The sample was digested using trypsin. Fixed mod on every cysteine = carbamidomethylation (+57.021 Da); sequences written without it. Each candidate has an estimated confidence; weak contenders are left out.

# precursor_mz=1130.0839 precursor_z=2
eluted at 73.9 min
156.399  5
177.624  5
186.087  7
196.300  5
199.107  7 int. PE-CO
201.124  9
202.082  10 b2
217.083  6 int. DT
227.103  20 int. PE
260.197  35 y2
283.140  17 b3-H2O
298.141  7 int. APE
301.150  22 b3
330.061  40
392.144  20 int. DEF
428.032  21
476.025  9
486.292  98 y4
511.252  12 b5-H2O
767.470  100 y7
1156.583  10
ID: NSVIDEFVVCDTIPLAPEIK
Conf.: 90%
Modifications: only the fixed ones; Calculated mass: 2258.1504 Da; Precursor error: +1.2 ppm; Cleavages seen: 5 of 19; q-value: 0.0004; Precursor neutral mass: 2258.153 Da; Stretches of unproven order: N1-S2, I4-I13, P14-A16, P17-E18, I19-K20